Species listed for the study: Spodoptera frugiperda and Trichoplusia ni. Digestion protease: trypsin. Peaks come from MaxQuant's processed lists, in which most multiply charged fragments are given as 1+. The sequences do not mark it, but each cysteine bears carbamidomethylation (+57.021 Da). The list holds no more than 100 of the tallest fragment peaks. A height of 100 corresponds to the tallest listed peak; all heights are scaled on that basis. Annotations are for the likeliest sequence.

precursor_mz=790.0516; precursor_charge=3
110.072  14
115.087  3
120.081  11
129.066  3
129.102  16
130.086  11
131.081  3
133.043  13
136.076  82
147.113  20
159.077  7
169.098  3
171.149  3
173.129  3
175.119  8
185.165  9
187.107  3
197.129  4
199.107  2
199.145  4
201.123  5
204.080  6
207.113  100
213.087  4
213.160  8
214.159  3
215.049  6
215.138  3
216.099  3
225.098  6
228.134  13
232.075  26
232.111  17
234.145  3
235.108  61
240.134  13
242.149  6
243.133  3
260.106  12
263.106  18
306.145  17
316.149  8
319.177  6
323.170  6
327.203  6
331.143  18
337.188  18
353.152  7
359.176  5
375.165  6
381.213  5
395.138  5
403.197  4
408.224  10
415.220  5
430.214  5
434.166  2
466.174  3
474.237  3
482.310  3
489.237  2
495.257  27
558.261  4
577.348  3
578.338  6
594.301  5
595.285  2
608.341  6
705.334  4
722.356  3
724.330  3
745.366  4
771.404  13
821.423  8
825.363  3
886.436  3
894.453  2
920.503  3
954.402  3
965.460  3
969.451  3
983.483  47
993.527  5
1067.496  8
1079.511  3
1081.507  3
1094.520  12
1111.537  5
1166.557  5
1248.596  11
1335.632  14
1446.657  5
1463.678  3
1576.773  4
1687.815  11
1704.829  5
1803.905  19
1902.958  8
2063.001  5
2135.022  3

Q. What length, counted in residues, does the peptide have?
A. The peptide has 20 residues.

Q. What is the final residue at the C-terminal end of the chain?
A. Lysine (K).

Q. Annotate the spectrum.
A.
* 147.11 = y(1)+
* 337.19 = y(2)+
* 169.10 = y(2)++
* 408.22 = y(3)+
* 495.26 = y(4)+
* 608.34 = y(5)+
* 771.40 = y(6)+
* 886.44 = y(7)+
* 983.48 = y(8)+
* 1111.54 = y(9)+
* 1248.60 = y(10)+
* 1335.63 = y(11)+
* 1463.68 = y(12)+
* 1576.77 = y(13)+
* 1704.83 = y(14)+
* 1803.91 = y(15)+
* 1902.96 = y(16)+
* 2063.00 = y(17)+
* 235.11 = b(2)+
* 306.15 = b(3)+
* 466.17 = b(4)+
* 129.10 = y(1)-H2O+
* 130.09 = y(1)-NH3+
* 319.18 = y(2)-H2O+
* 1094.52 = y(9)-NH3+
* 1446.66 = y(12)-NH3+
* 1687.82 = y(14)-NH3+
* 207.11 = a(2)+
* 131.08 = int. SA-CO
* 159.08 = int. SA
* 171.15 = int. VV-CO
* 173.13 = int. IS-CO
* 199.15 = int. VV
* 201.12 = int. IS
* 204.08 = int. AC-CO
* 213.09 = int. PD
* 216.10 = int. QS
* 225.10 = int. SH
* 228.13 = int. VQ
* 232.08 = int. AC
* 232.11 = int. CV-CO
* 242.15 = int. QL
* 260.11 = int. CV
* 327.20 = int. VVQ
* 331.14 = int. ACV
* 359.18 = int. CVV
* 395.14 = int. YAC
* 430.21 = int. ACVV
* 489.24 = int. PDYI
* 110.07 = imm H
* 133.04 = imm C(cam)
* 136.08 = imm Y

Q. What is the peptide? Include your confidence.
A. AYACVVQLQSHQPDYISAW(kyn)K (90%)

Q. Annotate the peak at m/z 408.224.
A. The ion y(3)+ accounts for m/z 408.224: the last 3 residues (AWK), charge 1+.

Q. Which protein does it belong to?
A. Probable arginine--tRNA ligase, cytoplasmic (LOC118271999, A0A9R0D8B4, Spodoptera frugiperda), residues 311 to 330 (other genes whose proteins hold it: 1).

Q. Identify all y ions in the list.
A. y1, y2, y3, y4, y5, y6, y7, y8, y9, y10, y11, y12, y13, y14, y15, y16 and y17.

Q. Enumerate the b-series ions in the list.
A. b2, b3 and b4.